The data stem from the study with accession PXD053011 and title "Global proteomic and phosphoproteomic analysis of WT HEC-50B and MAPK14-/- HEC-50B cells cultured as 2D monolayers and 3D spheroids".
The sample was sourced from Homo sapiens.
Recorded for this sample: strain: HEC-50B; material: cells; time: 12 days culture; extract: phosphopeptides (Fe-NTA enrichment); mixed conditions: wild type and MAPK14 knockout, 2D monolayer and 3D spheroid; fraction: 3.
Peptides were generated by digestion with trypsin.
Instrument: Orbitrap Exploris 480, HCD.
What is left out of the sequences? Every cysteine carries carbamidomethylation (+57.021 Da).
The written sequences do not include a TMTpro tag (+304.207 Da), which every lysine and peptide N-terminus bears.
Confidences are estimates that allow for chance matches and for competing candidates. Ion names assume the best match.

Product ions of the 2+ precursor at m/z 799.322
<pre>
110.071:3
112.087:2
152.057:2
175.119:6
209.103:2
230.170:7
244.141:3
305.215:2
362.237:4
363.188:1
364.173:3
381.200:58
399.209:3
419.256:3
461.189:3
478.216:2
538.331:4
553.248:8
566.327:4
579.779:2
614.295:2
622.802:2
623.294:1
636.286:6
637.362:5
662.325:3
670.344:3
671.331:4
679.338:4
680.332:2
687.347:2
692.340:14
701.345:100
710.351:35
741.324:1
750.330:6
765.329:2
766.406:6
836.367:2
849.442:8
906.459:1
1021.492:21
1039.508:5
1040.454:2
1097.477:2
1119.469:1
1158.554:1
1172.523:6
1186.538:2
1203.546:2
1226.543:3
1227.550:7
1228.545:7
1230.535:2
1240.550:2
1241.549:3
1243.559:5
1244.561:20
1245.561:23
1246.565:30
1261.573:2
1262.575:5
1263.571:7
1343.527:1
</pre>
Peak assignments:
y_3-H3PO4: 381.200
b_8-H3PO4: 1021.492
y_5-H3PO4: 553.248
b_6-H3PO4: 849.442
b_5: 766.406
precursor-H3PO4^2: 750.330
y_1: 175.119
b_4: 637.362
b_3: 566.327
a_3: 538.331
b_1: 362.237
y_2-H3PO4: 244.141
immonium H: 110.071
b_2: 419.256
intact tag: 305.215
immonium R-NH3: 112.087
b_9-H3PO4^2: 579.779
b_8: 1119.469
b_7-H3PO4: 906.459
b_9-H3PO4: 1158.554
Proposed sequence: GGFAET[Phospho]GDHS[Phospho]R
ID confidence: secure, 99%
PTMs: phosphorylation on T6 and phosphorylation on S10
Monoisotopic mass: 1596.6296 Da
Explained intensity: 31%
Bonds covered: 7 of 10
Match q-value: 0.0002
Source protein: G patch domain-containing protein 2 (GPATCH2, Q9NW75)
Measured neutral mass: 1596.629 Da
Residues the ladder does not order: T6-D8, H9-S10